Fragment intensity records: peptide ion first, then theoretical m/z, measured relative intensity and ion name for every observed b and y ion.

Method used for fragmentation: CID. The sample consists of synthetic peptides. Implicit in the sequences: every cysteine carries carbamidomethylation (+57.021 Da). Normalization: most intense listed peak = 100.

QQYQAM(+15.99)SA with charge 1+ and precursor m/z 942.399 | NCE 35
```
* 324.12; 9 y3
* 395.16; 31 y4
* 420.19; 17 b3
* 523.22; 37 y5
* 548.25; 23 b4
* 619.28; 46 b5
* 686.28; 83 y6
* 766.32; 100 b6
* 814.34; 11 y7
* 853.35; 74 b7
```

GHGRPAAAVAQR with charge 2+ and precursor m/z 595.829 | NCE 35
```
* 175.12; 5 y1
* 195.09; 12 b2
* 252.11; 6 b3
* 359.69; 4 b8^2+
* 374.21; 8 y3
* 408.21; 16 b4
* 409.23; 23 b9^2+
* 444.74; 11 b10^2+
* 470.28; 13 y9^2+
* 473.28; 3 y4
* 498.79; 12 y10^2+
* 505.26; 2 b5
* 508.77; 9 b11^2+
* 544.32; 11 y5
* 567.32; 16 y11^2+
* 576.30; 3 b6
* 615.36; 9 y6
* 647.34; 5 b7
* 686.39; 2 y7
* 718.37; 12 b8
* 783.45; 100 y8
* 817.44; 22 b9
* 888.48; 25 b10
* 1016.54; 72 b11
```

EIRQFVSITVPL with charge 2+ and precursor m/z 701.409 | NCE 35
```
* 229.15; 36 y2
* 328.22; 2 y3
* 429.27; 3 y4
* 487.28; 2 b8^2+
* 537.80; 13 b9^2+
* 542.35; 4 y5
* 587.33; 28 b10^2+
* 629.39; 4 y6
* 635.86; 19 b11^2+
* 636.89; 3 y11^2+
* 674.36; 5 b5
* 773.43; 6 b6
* 860.46; 1 b7
* 973.55; 7 b8
* 1074.59; 4 b9
* 1173.66; 100 b10
```

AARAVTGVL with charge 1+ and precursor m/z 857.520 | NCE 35
```
* 299.18; 22 b3
* 370.22; 8 b4
* 469.29; 11 b5
* 570.34; 11 b6
* 627.36; 33 b7
* 715.45; 25 y7
* 726.43; 100 b8
* 786.48; 6 y8
```

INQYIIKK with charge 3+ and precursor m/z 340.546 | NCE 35
```
* 147.11; 2 y1
* 228.13; 5 b2
* 251.19; 1 y4^2+
* 275.21; 2 y2
* 332.72; 3 y5^2+
* 388.29; 20 y3
* 396.75; 18 y6^2+
* 437.26; 2 b7^2+
* 453.77; 100 y7^2+
* 501.38; 1 y4
* 519.26; 5 b4
* 664.44; 2 y5
```

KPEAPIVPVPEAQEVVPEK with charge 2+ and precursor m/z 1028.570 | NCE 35
```
* 355.20; 3 b3
* 373.21; 30 y3
* 426.23; 12 b4
* 472.28; 7 y4
* 523.29; 1 b5
* 571.34; 4 y5
* 579.33; 2 b11^2+
* 636.37; 8 b6
* 700.39; 2 y6
* 735.44; 56 b7
* 743.40; 4 b14^2+
* 792.94; 4 b15^2+
* 815.96; 3 y15^2+
* 828.45; 4 y7
* 832.49; 2 b8
* 842.47; 5 b16^2+
* 851.47; 10 y16^2+
* 899.48; 7 y8
* 916.00; 10 y17^2+
* 931.56; 18 b9
* 955.52; 2 b18^2+
* 964.52; 11 y18^2+
* 1125.58; 21 y10
* 1157.66; 5 b11
* 1224.65; 3 y11
* 1228.69; 2 b12
* 1321.70; 100 y12
* 1356.75; 3 b13
* 1420.77; 13 y13
* 1485.79; 5 b14
* 1533.85; 2 y14
* 1584.86; 10 b15
* 1630.91; 30 y15
* 1683.93; 59 b16
* 1701.94; 5 y16
* 1830.98; 3 y17
```

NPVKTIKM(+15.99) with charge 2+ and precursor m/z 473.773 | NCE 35
```
* 166.05; 30 y1
* 212.10; 10 b2
* 294.15; 43 y2
* 311.17; 33 b3
* 368.23; 20 y6^2+
* 407.23; 27 y3
* 416.75; 73 y7^2+
* 439.27; 10 b4
* 508.28; 40 y4
* 540.31; 7 b5
* 636.37; 100 y5
* 653.40; 33 b6
* 735.44; 13 y6
* 781.49; 40 b7
```

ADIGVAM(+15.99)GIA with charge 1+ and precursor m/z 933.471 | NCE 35
```
* 407.20; 1 y4
* 478.23; 7 y5
* 527.28; 4 b6
* 577.30; 2 y6
* 634.32; 3 y7
* 674.32; 9 b7
* 731.34; 20 b8
* 747.41; 7 y8
* 844.42; 100 b9
* 862.43; 3 y9
```

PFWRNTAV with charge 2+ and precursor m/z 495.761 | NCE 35
```
* 189.12; 4 y2
* 245.13; 14 b2
* 280.66; 2 y5^2+
* 290.17; 2 y3
* 294.16; 1 b4^2+
* 351.18; 8 b5^2+
* 401.70; 31 b6^2+
* 404.21; 1 y4
* 431.21; 6 b3
* 437.22; 100 b7^2+
* 447.24; 3 y7^2+
* 560.32; 11 y5
* 587.31; 9 b4
* 701.35; 4 b5
* 746.39; 60 y6
* 802.40; 10 b6
* 873.44; 15 b7
* 893.46; 13 y7
```

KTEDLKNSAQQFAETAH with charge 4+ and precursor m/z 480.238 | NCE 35
```
* 156.08; 9 y1
* 227.11; 2 y2
* 229.11; 1 y4^2+
* 230.15; 1 b2
* 264.62; 4 y5^2+
* 294.16; 1 b5^2+
* 328.16; 9 y3
* 329.84; 7 b9^3+
* 338.16; 17 y6^2+
* 358.20; 1 b6^2+
* 359.19; 2 b3
* 372.53; 42 b10^3+
* 402.19; 11 y7^2+
* 415.22; 73 b7^2+
* 444.55; 4 y12^3+
* 457.20; 47 y4
* 458.74; 16 b8^2+
* 464.24; 100 b12^3+
* 466.22; 11 y8^2+
* 474.22; 23 b4
* 487.92; 14 b13^3+
* 494.26; 41 b9^2+
* 520.59; 4 y14^3+
* 528.24; 84 y5
* 530.93; 7 b14^3+
* 545.25; 2 y10^2+
* 558.29; 43 b10^2+
* 563.60; 1 y15^3+
* 564.61; 5 b15^3+
* 587.30; 12 b5
* 588.29; 5 b16^3+
* 597.28; 9 y16^3+
* 622.32; 89 b11^2+
* 675.31; 44 y6
* 695.85; 34 b12^2+
* 722.86; 2 y13^2+
* 731.37; 7 b13^2+
* 795.89; 2 b14^2+
* 803.37; 10 y7
* 846.42; 1 b15^2+
```

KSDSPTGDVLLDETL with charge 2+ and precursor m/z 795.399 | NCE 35
```
* 233.15; 3 y2
* 362.19; 3 y3
* 418.19; 3 b4
* 477.22; 4 y4
* 500.75; 4 b10^2+
* 515.25; 4 b5
* 557.29; 3 b11^2+
* 590.30; 13 y5
* 614.81; 4 b12^2+
* 616.29; 4 b6
* 673.32; 21 b7
* 679.33; 17 b13^2+
* 703.39; 12 y6
* 729.85; 100 b14^2+
* 788.34; 6 b8
* 802.46; 1 y7
* 887.41; 16 b9
* 974.50; 3 y9
* 1000.49; 20 b10
* 1113.58; 27 b11
* 1172.60; 5 y11
* 1228.61; 11 b12
* 1259.64; 1 y12
* 1357.65; 12 b13
* 1461.70; 1 y14
```

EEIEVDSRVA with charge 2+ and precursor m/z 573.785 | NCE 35
```
* 189.12; 5 y2
* 259.09; 9 b2
* 345.22; 9 y3
* 372.18; 7 b3
* 388.20; 2 y7^2+
* 432.26; 17 y4
* 444.74; 10 y8^2+
* 479.73; 39 b8^2+
* 501.22; 8 b4
* 509.26; 2 y9^2+
* 529.26; 100 b9^2+
* 547.28; 68 y5
* 600.29; 9 b5
* 646.35; 37 y6
* 715.31; 5 b6
* 775.39; 26 y7
* 802.35; 3 b7
* 888.48; 12 y8
* 958.45; 21 b8
```

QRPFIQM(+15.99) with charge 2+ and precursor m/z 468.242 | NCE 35
```
* 166.05; 31 y1
* 285.17; 74 b2
* 294.11; 37 y2
* 321.69; 2 b5^2+
* 382.22; 4 b3
* 385.72; 13 b6^2+
* 404.21; 4 y6^2+
* 407.20; 14 y3
* 529.29; 13 b4
* 554.26; 2 y4
* 642.37; 58 b5
* 651.32; 100 y5
* 770.43; 57 b6
* 807.42; 2 y6
```